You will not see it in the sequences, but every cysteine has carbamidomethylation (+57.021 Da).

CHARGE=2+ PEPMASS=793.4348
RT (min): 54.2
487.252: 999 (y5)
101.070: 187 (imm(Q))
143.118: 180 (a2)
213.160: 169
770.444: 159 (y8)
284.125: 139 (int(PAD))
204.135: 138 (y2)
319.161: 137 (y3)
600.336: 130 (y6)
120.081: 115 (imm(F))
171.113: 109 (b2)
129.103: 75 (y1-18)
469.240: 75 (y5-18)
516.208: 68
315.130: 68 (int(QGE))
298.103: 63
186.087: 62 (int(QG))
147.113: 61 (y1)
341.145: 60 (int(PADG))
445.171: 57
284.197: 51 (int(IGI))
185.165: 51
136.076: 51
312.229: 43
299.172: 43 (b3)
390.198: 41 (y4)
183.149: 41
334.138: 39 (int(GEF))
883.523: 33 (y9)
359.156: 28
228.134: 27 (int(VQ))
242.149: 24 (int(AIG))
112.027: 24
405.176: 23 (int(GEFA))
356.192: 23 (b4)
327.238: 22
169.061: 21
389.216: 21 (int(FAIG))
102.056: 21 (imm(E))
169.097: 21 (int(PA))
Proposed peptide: AVQGEFAIGIIPADGK (high)
Modifications: none | Elemental formula: C72H116N18O22 | Monoisotopic mass: 1584.8512 Da | Precursor mass error: +2.5 ppm | Explained intensity: 83% | Residues the ladder does not order: A1-V2, E5-A7, G9-I10

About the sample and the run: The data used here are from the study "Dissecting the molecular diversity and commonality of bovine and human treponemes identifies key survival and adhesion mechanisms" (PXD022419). Experimental condition: organism: Treponema pedis; material: cell pellet. Proteins were proteolysed with trypsin. Data acquired on Q Exactive.